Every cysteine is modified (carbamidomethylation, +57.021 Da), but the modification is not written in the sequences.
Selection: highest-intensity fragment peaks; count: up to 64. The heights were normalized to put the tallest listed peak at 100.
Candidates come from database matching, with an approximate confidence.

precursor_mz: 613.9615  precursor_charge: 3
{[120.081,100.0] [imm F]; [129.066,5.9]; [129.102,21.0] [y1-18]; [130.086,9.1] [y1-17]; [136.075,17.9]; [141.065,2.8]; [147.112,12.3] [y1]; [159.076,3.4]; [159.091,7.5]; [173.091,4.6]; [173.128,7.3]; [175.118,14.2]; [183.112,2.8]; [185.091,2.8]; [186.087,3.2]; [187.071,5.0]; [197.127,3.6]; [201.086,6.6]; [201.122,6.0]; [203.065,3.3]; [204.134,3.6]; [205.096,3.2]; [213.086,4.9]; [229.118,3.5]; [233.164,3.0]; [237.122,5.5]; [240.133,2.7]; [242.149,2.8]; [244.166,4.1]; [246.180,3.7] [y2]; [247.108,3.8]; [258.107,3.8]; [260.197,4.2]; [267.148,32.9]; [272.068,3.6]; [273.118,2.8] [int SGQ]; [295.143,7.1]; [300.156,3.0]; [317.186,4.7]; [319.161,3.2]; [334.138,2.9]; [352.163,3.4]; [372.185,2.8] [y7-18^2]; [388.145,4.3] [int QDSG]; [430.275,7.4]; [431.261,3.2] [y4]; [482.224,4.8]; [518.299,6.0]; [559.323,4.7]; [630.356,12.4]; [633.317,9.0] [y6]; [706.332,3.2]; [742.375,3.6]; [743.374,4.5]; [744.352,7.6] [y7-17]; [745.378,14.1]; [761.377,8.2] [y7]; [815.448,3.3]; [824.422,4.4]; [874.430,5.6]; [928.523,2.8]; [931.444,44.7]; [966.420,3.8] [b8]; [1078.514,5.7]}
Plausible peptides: {"MEKEVSDFIQDSGQVK": "strong"}
Mods: none | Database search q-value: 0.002 | Source protein: Sperm-associated antigen 7 (Spag7, Q7TNE3) | Precursor neutral mass: 1838.863 Da | Order not fixed by the main ion series: M1-F8, D11-S12, G13-Q14

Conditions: Origin (species): Mus musculus. Experimental condition: material: male germ cells; fraction: fraction 1. Proteins were subjected to digestion with trypsin. Measured on Q Exactive HF (HCD).